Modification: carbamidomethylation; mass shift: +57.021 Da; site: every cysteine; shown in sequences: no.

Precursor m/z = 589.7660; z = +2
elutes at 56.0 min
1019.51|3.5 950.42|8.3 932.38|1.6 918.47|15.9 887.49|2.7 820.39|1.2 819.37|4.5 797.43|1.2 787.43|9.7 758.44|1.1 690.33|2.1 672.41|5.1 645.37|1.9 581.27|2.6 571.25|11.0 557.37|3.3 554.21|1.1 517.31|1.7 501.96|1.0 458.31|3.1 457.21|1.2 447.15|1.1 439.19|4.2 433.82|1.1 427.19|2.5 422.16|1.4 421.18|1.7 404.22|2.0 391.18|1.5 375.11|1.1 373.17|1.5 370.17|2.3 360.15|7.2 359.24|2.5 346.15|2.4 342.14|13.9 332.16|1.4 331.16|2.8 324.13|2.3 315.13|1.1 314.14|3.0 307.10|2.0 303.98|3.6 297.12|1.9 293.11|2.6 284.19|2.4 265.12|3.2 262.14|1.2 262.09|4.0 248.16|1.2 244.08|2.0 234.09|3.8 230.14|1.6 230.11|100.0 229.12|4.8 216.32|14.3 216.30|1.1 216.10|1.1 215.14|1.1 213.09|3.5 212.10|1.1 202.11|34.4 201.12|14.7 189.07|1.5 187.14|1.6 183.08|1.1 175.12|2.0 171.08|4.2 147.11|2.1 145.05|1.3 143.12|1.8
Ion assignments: 201.12: a2; 950.42: y8; 360.15: b3; 229.12: b2; 819.37: y7; 147.11: y1; 690.33: y6; 391.18: y3; 373.17: y3-H2O; 332.16: a3; 262.14: y2
Putative peptide: DIMEDAIEDK (confidence 0.90)
Modified residues: none
Formula: C48H79N11O21S
Mass error: +0.2 ppm
Explained intensity: 14%
Cleavages seen: 6 of 9
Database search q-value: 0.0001
Species: Danio rerio
Residues the ladder does not order: D1-I2, D5-I7
Looks chimeric with: CTMDDVVAIR (2+, m/z 590.28): 175.12: y1; 262.09: b2; 359.24: y3; 458.31: y4; 557.37: y5; 672.41: y6; 787.43: y7; 918.47: y8

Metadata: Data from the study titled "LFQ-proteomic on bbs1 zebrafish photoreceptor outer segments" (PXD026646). This one is from Danio rerio. Sample details: material: photoreceptor outer segments (retina); genotype: bbs1 knockout; time: adult, 5 months; extract: sucrose gradient enriched outer segments. The enzyme used for digestion was trypsin. Run on Q Exactive HF, fragmented with HCD.